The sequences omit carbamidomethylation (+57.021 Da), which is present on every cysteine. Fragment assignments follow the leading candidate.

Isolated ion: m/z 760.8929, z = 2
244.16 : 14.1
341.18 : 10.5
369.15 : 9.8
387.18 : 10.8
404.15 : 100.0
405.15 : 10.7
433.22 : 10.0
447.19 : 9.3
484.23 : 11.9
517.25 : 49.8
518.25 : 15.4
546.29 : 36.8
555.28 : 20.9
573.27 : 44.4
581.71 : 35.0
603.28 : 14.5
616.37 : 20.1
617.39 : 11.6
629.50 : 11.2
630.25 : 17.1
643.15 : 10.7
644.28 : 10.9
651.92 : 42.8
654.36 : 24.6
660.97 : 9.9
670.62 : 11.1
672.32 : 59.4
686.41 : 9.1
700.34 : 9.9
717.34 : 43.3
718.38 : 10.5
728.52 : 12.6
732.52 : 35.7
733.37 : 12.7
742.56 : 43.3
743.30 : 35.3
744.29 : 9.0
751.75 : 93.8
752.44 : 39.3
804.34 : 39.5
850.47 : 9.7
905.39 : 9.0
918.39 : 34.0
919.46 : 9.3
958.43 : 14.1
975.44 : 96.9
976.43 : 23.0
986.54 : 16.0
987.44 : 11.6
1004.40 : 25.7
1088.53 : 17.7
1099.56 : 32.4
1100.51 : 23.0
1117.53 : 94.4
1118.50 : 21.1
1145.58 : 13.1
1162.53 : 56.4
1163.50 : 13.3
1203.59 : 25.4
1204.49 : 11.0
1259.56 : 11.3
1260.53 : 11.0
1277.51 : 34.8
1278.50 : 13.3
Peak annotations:
y2	244.16
y3	404.15
y4	517.25
y5	616.37
y7	804.34
y8	918.39
y9	975.44
y10	1088.53
y11	1203.59
y12(2+)	651.92
b4	433.22
b5	546.29
b6	603.28
b9	905.39
b10	1004.40
b11	1117.53
b12	1277.51
y3-NH3	387.18
y9-NH3	958.43
b10-H2O	986.54
b11-H2O	1099.56
b12-H2O	1259.56
y6-NH3 or b7-NH3	700.34
y6 or b7	717.34
p-H2O(2+)	751.75
y8 13C	919.46
y9 13C	976.43
b11 13C	1118.50
y11 13C	1204.49
b12 13C	1278.50
Candidate sequences: {"AFVDLGNSTVICPK": 0.99}
Explained intensity: 59%; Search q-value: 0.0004; Measured neutral mass: 1519.771 Da; Cleavage: one end was not made by the enzyme; Residues the ladder does not order: A1-F2, S8-T9, P13-K14

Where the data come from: Sample conditions: run type: standard; material: synthetic tryptic peptide pool. Precursors were fragmented using CID; instrument: Orbitrap Fusion ETD. Fragment masses are of low resolution, good to about 0.5 m/z. Origin: chemical peptide synthesis.